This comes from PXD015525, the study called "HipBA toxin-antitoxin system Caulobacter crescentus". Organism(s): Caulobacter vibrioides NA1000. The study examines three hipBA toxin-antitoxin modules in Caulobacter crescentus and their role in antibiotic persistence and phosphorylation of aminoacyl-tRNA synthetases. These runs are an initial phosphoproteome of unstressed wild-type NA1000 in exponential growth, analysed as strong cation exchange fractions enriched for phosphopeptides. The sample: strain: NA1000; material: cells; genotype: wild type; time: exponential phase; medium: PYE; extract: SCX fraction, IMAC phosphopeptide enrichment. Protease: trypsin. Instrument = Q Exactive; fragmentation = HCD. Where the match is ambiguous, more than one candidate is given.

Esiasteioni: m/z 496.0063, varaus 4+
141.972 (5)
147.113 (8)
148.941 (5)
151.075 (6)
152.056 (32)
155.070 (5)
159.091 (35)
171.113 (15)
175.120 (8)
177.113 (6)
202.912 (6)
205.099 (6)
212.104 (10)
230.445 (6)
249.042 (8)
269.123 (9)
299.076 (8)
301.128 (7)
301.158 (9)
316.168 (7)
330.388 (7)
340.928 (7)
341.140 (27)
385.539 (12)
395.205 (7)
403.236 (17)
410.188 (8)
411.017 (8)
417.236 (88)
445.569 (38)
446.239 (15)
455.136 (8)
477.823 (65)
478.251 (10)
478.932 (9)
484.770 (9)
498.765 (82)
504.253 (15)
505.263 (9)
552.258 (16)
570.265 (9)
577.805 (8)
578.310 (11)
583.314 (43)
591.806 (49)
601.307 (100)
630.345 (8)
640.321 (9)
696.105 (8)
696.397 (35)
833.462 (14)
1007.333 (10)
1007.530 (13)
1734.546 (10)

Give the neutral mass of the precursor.
The value is 1979.996 Da, the product of (m/z − 1.00728) and 4.

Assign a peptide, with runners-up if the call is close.
SRPIELHYWPTPNGWK
Posterior probability: 0.99
Alternative assignments: none close

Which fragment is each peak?
147.113 = y1+, 159.091 = immonium W, 212.104 = internal PN, 269.123 = internal PNG, 301.128 = internal HY, 301.158 = y5++, 316.168 = y2-NH3+, 417.236 = b7++, 498.765 = b8++, 504.253 = y4+, 583.314 = b5+, 591.806 = b9++, 601.307 = y5+, 640.321 = b10++, 696.397 = b6+, 833.462 = b7+

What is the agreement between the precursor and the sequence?
With a calculated m/z of 496.0074, the error comes to -2.3 ppm.

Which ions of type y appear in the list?
y1, y4 and y5.

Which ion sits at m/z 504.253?
m/z 504.253: y4+, the last 4 residues (NGWK), charge 1+.

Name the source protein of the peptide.
Glutathione S-transferase (CCNA_02516, A0A0H3CAQ4), residues 2 to 17.